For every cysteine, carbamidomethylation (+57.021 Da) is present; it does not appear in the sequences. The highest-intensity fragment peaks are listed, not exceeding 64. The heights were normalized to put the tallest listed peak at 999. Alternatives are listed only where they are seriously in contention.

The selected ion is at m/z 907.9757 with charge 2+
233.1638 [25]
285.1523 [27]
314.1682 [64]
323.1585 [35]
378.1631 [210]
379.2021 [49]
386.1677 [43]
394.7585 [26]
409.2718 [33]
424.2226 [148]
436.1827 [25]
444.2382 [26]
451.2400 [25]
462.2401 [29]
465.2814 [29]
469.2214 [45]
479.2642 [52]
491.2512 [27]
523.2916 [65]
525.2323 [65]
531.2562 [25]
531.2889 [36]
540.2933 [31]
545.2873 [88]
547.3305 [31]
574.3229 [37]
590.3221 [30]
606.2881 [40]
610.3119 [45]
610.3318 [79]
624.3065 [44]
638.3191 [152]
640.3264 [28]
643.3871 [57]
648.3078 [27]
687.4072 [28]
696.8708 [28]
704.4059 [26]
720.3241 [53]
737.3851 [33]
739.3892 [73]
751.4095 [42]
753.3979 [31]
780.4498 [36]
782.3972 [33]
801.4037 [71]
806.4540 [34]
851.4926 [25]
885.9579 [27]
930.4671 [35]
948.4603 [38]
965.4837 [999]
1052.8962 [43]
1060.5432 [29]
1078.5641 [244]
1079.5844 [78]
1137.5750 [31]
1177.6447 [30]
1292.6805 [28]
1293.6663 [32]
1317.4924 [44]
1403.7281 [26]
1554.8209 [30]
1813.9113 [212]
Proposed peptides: {"FIYVDVLPEEAVGHAR": "99%"}
Elemental formula: C84H127N21O24
Theoretical neutral mass: 1813.9363 Da
Precursor error: +0.3 ppm
Matched intensity: 47%
Bond coverage: 8 of 15
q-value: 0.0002
Source protein: SAM and SH3 domain-containing protein 3 (SASH3, O75995)
Protein's organism: Homo sapiens
Precursor neutral mass: 1813.937 Da
Explained peaks: a2 = 233.16; b3 = 424.22; internal IYVD = 491.25; b4 = 523.29; y6 = 610.33; b5 = 638.32; b6 = 737.39; y7 = 739.39; y9-NH3 = 948.46; y9 = 965.48; y10-H2O = 1060.54; y10 = 1078.56; y11 = 1177.64; y12 = 1292.68; y14 = 1554.82

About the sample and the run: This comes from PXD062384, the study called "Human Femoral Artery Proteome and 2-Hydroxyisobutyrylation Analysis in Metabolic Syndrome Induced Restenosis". This one is from Homo sapiens. For digestion, trypsin was used. Recorded on timsTOF Pro. Fragment m/z values are singly charged equivalents where a charge could be assigned, and as recorded otherwise.